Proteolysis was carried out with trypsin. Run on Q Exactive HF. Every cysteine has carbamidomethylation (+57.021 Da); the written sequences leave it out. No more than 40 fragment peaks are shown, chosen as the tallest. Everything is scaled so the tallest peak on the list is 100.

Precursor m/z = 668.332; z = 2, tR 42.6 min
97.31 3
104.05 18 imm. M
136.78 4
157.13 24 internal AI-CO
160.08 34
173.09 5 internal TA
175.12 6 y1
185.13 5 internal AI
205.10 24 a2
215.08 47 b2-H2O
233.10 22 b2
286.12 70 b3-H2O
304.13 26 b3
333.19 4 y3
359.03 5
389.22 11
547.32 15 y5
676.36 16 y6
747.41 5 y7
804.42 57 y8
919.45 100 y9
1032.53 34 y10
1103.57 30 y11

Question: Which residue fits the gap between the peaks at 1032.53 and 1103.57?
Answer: The separation is 71.04, consistent with alanine (A) at residue mass 71.04.

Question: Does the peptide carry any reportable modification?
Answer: None to report.

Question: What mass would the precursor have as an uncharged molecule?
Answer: The value is 1334.649 Da, the product of (m/z − 1.00728) and 2.

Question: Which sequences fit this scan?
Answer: MTAIDGAETISAR
Match probability: 99%

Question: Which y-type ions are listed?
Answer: y1, y3, y5, y6, y7, y8, y9, y10 and y11.

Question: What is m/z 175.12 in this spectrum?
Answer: You are looking at y1 at m/z 175.12, which corresponds to the last residue (R), charge 1+.